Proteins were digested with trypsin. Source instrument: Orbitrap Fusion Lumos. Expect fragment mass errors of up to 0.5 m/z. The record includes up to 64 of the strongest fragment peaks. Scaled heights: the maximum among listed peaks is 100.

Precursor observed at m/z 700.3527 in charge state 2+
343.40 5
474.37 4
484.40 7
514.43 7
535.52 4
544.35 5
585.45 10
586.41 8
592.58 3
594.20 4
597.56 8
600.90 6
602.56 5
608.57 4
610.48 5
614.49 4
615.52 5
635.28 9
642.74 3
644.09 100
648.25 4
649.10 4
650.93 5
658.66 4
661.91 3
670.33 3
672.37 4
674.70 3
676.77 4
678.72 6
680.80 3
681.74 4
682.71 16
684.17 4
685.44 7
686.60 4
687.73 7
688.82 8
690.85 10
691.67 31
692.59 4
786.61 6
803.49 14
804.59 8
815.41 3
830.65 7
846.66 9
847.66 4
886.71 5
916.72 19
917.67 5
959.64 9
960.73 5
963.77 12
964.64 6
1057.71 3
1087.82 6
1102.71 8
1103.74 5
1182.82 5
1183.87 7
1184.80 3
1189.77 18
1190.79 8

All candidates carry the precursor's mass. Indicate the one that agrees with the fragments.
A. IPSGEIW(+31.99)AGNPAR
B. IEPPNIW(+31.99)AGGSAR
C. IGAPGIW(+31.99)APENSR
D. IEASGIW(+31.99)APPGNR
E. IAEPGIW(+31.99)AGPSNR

Candidate A: IPSGEIW(+31.99)AGNPAR. Matches among the b and y ions: 13 for A, 2 for B, 3 for C, 1 for D and 3 for E.

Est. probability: 90%
Peak labels: 644.09 = y12++, 691.67 = parent-H2O++, 916.72 = y8, 1189.77 = y11, 803.49 = y7, 585.45 = y6, 1102.71 = y10, 597.56 = b6, 1190.79 = y11 iso1, 804.59 = y7 iso1, 514.43 = y5, 484.40 = b5, 1103.74 = y10 iso1, 917.67 = y8 iso1, 343.40 = y3, 886.71 = b8, 1057.71 = b10